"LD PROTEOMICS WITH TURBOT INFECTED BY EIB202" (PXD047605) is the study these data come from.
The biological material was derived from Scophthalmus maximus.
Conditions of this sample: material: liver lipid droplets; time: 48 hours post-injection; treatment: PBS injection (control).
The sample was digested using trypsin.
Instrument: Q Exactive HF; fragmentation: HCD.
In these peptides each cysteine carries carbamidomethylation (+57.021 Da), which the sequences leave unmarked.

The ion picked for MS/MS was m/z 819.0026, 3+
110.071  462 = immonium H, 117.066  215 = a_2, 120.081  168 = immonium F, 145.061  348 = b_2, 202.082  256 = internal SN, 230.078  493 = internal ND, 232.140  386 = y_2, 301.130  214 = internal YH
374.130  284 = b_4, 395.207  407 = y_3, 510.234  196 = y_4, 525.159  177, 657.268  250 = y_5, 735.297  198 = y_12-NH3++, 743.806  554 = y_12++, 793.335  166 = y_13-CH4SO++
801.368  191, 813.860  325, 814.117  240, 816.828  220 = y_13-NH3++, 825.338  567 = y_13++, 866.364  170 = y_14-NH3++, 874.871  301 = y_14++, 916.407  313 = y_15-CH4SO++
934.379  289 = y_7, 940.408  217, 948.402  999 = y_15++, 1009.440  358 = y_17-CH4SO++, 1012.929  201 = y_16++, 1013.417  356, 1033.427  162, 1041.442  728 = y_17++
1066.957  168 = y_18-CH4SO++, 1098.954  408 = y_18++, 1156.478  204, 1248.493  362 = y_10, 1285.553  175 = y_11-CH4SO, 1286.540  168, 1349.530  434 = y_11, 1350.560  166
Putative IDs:
1. GSNDGEFVYHTGEQNYM(ox)DYGR [very high, 99%]
PTMs: oxidation on M17
Calculated mass: 2453.9819 Da
Cleavages seen: 15 of 20
Order taken from the database: G1-S2, G12-Q14, N15-Y16, G20-R21